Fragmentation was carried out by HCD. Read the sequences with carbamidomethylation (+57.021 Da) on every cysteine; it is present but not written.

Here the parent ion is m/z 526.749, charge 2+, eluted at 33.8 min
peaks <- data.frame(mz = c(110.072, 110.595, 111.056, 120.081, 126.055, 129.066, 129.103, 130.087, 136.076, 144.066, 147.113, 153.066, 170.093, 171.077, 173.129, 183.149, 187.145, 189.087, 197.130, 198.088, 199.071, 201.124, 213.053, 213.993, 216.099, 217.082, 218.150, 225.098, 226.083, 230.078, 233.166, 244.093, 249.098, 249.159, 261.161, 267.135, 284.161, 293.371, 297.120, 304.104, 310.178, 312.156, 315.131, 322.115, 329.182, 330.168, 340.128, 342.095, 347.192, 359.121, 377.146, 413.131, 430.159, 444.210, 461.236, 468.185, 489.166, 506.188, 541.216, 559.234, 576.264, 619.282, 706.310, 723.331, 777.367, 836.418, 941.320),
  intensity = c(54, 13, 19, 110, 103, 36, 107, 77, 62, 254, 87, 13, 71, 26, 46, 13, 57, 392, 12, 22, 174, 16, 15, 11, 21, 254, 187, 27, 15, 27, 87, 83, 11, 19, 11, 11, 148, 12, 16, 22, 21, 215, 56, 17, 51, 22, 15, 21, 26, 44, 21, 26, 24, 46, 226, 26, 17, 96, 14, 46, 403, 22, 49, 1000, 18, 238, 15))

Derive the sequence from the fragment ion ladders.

Precursor (2+) at m/z 526.749: neutral mass 1051.483 Da.

Reading the y ions from the C-terminus, with water plus a proton (19.018) as the start:
y1 147.113: +128.095 = K
y2 218.150: +71.037 = A
y3 347.192: +129.042 = E
y4 461.236: +114.044 = N
y5 576.264: +115.028 = D
y6 723.331: +147.067 = F
y7 836.418: +113.087 = L/I
From the last y ion to the whole peptide (MH+): 216.07 = a gap (could be D + T, or E + S, in either order)

From a start of one proton (1.007), the b ions read from the N-terminal end:
b2 217.082: +216.075 = a gap (could be D + T, or E + S, in either order)
b3 330.168: +113.086 = L/I
b ion 706.310: +376.142 = residues left unassigned
Remainder from the last b ion to MH+ minus water: 328.17 = residues left unassigned

Together the steps give [gap 216.075]LFDNEAK, with each open stretch written as its mass. Any L could be I.

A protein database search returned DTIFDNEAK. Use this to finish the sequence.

- DT: calculated 216.075, observed 216.075
Total: 1051.482 Da calculated, 1051.483 Da from the precursor.

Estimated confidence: confident, 99%
Marked peaks: 147.11 y1 | 218.15 y2 | 347.19 y3 | 461.24 y4 | 576.26 y5 | 723.33 y6 | 836.42 y7 | 217.08 b2 | 330.17 b3 | 706.31 b6 | 129.10 y1-H2O | 130.09 y1-NH3 | 201.12 y2-NH3 | 329.18 y3-H2O | 444.21 y4-NH3 | 559.23 y5-NH3 | 199.07 b2-H2O | 312.16 b3-H2O | 189.09 a2 | 216.10 int NE-CO | 226.08 int NE-H2O | 230.08 int DN | 233.17 int IF-CO | 244.09 int NE | 261.16 int IF | 297.12 int NEA-H2O | 315.13 int NEA | 359.12 int DNE | 377.15 int FDN | 430.16 int DNEA | 506.19 int FDNE | 120.08 imm F